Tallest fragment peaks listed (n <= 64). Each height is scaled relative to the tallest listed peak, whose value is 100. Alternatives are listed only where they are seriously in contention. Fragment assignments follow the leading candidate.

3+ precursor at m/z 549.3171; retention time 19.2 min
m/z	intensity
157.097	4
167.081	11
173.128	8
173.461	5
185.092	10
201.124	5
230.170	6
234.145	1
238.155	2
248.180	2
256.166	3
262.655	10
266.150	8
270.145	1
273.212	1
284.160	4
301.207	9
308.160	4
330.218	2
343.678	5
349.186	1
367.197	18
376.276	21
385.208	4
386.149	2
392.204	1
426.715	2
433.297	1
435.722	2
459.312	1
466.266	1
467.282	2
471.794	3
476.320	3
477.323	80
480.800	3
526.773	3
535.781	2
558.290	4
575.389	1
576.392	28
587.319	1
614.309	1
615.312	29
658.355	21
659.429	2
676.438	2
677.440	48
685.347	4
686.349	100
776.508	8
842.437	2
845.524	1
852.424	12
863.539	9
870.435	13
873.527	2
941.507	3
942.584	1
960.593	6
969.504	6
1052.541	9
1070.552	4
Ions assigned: 376.276 -> y1 +K[+229.1629]; 477.323 -> y2 +T; 576.392 -> y3 +V; 677.440 -> y4 +T; 776.508 -> y5 +V; 863.539 -> y6 +S; 960.593 -> y7 +P; 480.800 -> y7(2+); 301.207 -> b1 +[+229.1629]-A; 558.290 -> b3 +PC[+57.0215]; 615.312 -> b4 +G; 686.349 -> b5 +A; 870.435 -> b7 +PS; 969.504 -> b8 +V; 1070.552 -> b9 +T; 459.312 -> y2-H2O; 659.429 -> y4-H2O; 330.218 -> y4-H2O(2+); 845.524 -> y6-H2O; 942.584 -> y7-H2O; 471.794 -> y7-H2O(2+); 852.424 -> b7-H2O; 1052.541 -> b9-H2O; 273.212 -> a1; 587.319 -> a4; 658.355 -> a5; 842.437 -> a7; 941.507 -> a8; 157.097 -> internal PS-CO; 167.081 -> internal PS-H2O; 173.128 -> internal VT-CO; 185.092 -> internal PS; 201.124 -> internal VT; 266.150 -> internal PSV-H2O; 284.160 -> internal PSV; 385.208 -> internal PSVT; 386.149 -> internal PC[+57.0215]GA; 230.170 -> cleaved tag
Sequence: [+229.1629]-APC[+57.0215]GAPSVTVTK[+229.1629] (99%)
Precursor error: +1.2 ppm
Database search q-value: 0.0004
Taxon: Homo sapiens
Residues whose order the peaks leave open: P2-C3

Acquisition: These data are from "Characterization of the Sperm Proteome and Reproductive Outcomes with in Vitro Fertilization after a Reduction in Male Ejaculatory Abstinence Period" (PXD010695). Sampled organism(s): Homo sapiens. The sample: material: sperm from semen; clinical group: normal. Protein digestion was performed with trypsin. Acquisition: HCD on Orbitrap Fusion.